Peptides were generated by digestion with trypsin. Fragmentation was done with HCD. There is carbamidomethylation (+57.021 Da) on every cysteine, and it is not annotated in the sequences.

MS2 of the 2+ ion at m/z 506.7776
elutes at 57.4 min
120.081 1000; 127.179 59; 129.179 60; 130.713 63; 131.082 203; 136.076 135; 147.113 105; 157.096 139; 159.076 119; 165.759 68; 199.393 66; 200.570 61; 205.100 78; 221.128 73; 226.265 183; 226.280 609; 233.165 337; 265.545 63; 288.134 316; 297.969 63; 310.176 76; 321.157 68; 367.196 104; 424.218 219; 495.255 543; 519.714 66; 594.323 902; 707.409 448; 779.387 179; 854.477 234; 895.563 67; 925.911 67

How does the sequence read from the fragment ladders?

For the precursor at m/z 506.7776 in charge state 2+, the neutral mass is 1011.541 Da.

y series from the C-terminal end, starting value H2O + H+ (19.018):
y1 147.113: +128.095 = K
y2 310.176: +163.063 = Y
y3 367.196: +57.020 = G
y4 424.218: +57.022 = G
y5 495.255: +71.037 = A
y6 594.323: +99.068 = V
y7 707.409: +113.086 = L/I
y8 854.477: +147.068 = F
From the last y ion up to MH+: 158.07 = a gap that fits A + S, or G + T (order open)

What the steps support is (158.07 Da)FLVAGGYK; they leave the rest open. Read L as L or I.

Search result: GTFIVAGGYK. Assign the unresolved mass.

GT accounts for the 158.07 gap (calc. 158.069).
Whole peptide: calculated 1011.539 Da, measured 1011.541.

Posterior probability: 0.99
Assignments:
120.081	immonium F
131.082	a2
136.076	immonium Y
147.113	y1
159.076	b2
288.134	b3-H2O
310.176	y2
367.196	y3
424.218	y4
495.255	y5
594.323	y6
707.409	y7
854.477	y8